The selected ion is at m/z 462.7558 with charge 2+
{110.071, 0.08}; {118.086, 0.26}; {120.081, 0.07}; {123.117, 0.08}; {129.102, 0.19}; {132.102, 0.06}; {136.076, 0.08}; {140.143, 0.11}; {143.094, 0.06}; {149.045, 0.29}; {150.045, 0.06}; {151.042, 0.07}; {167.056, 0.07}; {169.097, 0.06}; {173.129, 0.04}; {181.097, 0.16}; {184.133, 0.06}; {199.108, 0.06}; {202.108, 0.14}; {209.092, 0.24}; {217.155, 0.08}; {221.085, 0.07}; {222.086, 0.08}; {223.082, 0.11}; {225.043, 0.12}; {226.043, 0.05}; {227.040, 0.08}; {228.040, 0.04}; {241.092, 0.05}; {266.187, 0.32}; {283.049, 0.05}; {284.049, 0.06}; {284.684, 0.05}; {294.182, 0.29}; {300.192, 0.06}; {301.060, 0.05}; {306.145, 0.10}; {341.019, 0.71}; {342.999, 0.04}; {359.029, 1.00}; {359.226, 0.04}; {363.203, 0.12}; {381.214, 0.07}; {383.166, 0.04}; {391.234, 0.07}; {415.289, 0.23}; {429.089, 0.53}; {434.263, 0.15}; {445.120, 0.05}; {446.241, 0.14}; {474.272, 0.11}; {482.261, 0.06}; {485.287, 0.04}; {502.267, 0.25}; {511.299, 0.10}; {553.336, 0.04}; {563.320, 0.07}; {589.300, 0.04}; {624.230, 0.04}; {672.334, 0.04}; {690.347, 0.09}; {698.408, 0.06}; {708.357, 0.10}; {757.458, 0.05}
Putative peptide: EPPPVSTVV
Estimated probability: 90%
Other candidates: none
Molecular formula: C42H69N9O14; Monoisotopic mass: 923.4964 Da; Share of listed intensity explained: 17%; Bonds covered: 3 of 8; Taxon: Homo sapiens; Observed mass: 923.497 Da
Interpreted peaks: {"118.086": "y1", "217.155": "y2", "698.408": "y7", "708.357": "b7", "300.192": "y3-H2O", "209.092": "b2-H2O", "306.145": "b3-H2O", "502.267": "b5-H2O", "589.300": "b6-H2O", "690.347": "b7-H2O", "199.108": "a2"}

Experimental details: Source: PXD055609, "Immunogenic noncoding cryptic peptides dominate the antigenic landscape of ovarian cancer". Derived from Homo sapiens. The sample: clinical group: metastatic ovarian cancer; extract: HLA class I immunopeptidome. No digest: the peptides were measured without adding a protease. Fragment spectra were generated by HCD and measured on Orbitrap Eclipse.